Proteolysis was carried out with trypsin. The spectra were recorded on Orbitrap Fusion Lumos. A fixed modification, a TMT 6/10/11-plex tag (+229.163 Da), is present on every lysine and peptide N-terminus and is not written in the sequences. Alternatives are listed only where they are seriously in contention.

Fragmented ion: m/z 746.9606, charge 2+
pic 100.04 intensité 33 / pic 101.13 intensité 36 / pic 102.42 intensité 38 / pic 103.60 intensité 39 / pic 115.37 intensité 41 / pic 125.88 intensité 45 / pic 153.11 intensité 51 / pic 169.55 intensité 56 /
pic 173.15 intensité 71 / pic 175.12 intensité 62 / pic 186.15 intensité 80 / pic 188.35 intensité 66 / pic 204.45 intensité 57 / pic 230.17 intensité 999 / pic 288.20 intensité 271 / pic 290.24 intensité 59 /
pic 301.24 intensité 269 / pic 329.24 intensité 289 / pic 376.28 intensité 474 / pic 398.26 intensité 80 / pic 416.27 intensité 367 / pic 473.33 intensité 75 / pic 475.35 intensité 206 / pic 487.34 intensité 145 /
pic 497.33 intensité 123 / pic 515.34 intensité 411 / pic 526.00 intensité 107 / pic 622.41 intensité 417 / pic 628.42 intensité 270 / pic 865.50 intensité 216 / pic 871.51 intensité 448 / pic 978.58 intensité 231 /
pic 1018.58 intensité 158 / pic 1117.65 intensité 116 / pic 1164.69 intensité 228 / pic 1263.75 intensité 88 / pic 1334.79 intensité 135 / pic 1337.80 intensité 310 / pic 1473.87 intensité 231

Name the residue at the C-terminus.
K, lysine.

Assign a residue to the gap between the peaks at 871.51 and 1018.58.
The gap is 147.07, which matches phenylalanine (F), residue mass 147.07.

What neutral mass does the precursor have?
The m/z less the proton mass (1.00728), all multiplied by 2, is 1491.907 Da.

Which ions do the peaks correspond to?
{"376.28": "y_1 +K", "475.35": "y_2 +V", "622.41": "y_3 +F", "865.50": "y_5 +QD", "978.58": "y_6 +I", "1164.69": "y_8 +SV", "329.24": "b_1 +V", "416.27": "b_2 +S", "515.34": "b_3 +V", "628.42": "b_4 +I", "871.51": "b_6 +QD", "1018.58": "b_7 +F", "1117.65": "b_8 +V", "398.26": "b_2-H2O", "497.33": "b_3-H2O", "301.24": "a_1", "487.34": "a_3", "230.17": "whole tag"}

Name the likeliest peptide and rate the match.
VSVIQDFVK (confidence 0.99)

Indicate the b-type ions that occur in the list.
b1, b2, b3, b4, b6, b7 and b8.

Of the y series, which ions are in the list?
y1, y2, y3, y5, y6 and y8.

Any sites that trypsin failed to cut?
Missed cleavages: none.